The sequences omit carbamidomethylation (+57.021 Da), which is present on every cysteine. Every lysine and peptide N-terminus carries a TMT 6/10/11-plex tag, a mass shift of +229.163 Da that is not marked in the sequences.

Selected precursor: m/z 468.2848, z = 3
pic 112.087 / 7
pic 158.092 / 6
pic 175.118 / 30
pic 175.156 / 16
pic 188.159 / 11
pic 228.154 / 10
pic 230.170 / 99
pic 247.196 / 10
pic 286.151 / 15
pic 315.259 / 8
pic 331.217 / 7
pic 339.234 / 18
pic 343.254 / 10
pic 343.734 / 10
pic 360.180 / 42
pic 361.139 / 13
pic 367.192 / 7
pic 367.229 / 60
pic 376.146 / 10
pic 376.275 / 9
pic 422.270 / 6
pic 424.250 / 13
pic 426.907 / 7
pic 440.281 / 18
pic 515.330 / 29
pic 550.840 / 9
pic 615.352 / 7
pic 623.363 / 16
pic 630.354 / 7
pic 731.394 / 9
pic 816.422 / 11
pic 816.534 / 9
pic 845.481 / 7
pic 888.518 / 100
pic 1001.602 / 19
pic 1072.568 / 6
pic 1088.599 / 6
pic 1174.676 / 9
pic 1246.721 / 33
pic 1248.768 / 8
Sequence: KGEDLVQR (0.99)
Mods: only the fixed ones
Taxon: Mus musculus
Assigned peaks:
y1: 175.118
y4: 515.330
y5: 630.354
y7: 816.422
b4: 888.518
b5: 1001.602
b6 2+: 550.840
y1-NH3: 158.092
y2-NH3: 286.151
R-NH3 immonium: 112.087
tag ion: 230.170

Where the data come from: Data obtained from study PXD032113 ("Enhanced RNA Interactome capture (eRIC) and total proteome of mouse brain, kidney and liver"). Sample source (organism): Mus musculus. Conditions of this sample: strain: C57BL/6J; genotype: wild type. The sample was digested using trypsin. The instrument used was Orbitrap Fusion Lumos.